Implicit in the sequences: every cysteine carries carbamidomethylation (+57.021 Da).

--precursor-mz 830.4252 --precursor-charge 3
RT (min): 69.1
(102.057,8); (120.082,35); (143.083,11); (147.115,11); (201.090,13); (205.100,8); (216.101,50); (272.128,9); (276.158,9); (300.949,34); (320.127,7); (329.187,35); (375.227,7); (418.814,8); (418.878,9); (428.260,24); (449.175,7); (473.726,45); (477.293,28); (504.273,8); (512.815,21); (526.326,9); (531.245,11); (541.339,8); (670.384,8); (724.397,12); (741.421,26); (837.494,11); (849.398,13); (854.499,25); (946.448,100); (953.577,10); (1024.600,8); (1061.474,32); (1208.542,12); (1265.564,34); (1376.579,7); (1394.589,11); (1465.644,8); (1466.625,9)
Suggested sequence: TNLVLEAIVAAEGFDPSEEEVEK [0.99]
Mods: none
Mass error: +12.7 ppm
Intensity explained: 79%
Bonds covered: 18 of 22
From protein: Trigger factor (tig, A0AAW9JRS1)
Observed mass: 2488.254 Da
Stretches of unproven order: T1-N2, A11-E12, S17-E19
Fragment annotation: imm(E) 102.057; imm(F) 120.082; int AA 143.083; y1 147.115; int EA 201.090; int GF 205.100; b2 216.101; int AAE 272.128; y2 276.158; int GFD 320.127; b3 329.187; y3 375.227; b4 428.260; y8++ 473.726; y4 504.273; y9++ 531.245; b5 541.339; b6 670.384; b7-NH3 724.397; b7 741.421; y7 849.398; b8 854.499; y8 946.448; b9 953.577; b10 1024.600; y9 1061.474; y10 1208.542; y11 1265.564; y13 1465.644

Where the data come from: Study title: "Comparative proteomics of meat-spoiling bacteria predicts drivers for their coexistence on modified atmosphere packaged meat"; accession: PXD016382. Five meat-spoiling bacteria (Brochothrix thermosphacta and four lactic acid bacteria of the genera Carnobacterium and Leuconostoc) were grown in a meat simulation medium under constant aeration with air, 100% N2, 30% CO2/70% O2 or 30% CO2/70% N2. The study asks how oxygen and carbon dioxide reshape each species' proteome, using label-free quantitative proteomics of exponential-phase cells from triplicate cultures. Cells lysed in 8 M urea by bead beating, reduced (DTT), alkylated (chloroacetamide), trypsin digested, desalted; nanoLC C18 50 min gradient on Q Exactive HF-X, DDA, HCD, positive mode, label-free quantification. Sample details: material: bacterial cells; medium: meat simulation medium; time: exponential growth phase. The proteins were cleaved with trypsin. The fragmentation method was HCD, and the measurements were made on Q Exactive HF-X.